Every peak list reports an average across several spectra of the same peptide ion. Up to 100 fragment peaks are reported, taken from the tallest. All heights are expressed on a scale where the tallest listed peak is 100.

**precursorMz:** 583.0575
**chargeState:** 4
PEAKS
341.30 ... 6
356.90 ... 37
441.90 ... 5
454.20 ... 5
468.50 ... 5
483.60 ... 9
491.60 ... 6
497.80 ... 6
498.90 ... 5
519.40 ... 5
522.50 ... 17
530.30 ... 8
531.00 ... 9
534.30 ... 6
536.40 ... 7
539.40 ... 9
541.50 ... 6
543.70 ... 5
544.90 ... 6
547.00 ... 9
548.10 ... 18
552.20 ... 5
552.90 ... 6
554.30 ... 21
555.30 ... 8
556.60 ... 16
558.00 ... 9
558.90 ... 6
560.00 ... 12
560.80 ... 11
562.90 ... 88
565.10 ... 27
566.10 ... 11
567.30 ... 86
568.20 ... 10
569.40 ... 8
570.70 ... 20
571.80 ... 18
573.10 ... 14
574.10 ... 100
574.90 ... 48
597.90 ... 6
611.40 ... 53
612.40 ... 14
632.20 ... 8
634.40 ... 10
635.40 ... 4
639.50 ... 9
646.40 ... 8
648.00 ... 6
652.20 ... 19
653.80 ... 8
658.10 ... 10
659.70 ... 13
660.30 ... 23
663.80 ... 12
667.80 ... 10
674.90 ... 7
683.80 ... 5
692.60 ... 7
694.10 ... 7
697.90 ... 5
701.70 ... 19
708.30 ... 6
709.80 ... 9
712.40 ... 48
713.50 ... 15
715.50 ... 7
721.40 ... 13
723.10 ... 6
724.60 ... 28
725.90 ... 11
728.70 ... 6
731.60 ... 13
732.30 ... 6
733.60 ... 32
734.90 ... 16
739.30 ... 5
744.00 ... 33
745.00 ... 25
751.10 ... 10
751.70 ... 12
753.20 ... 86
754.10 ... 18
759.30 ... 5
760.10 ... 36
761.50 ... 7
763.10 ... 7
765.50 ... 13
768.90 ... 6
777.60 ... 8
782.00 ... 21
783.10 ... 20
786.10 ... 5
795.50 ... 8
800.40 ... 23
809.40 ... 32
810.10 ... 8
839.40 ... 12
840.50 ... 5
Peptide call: HTDGQILVM[Oxidation]HDALGITGGRPPK (confidence 0.99)
Molecular formula: C100H165N31O31S | Monoisotopic mass: 2328.2008 Da | Share of listed intensity explained: 27% | Bonds covered: 10 of 21 | Species: Schizosaccharomyces pombe | Residues the ladder does not order: H1-I6, M9-D11, L13-G14, G18-R19, P20-K22
Fragment assignments: y3 341.30, y5 554.30, y6 611.40, y7 712.40, y14^2 733.60, y16^2 839.40, b6 652.20, b7 765.50, b11^2 632.20, b12^2 667.80, b14^2 753.20, b15^2 809.40, b14-H2O^2 744.00, b13^2 or y14-H2O^2 724.60, y5 M+1 555.30, y6 M+1 612.40, y7 M+1 713.50

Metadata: This one is from Schizosaccharomyces pombe. Frag. method: CID. Expect fragment mass errors of up to 0.5 m/z.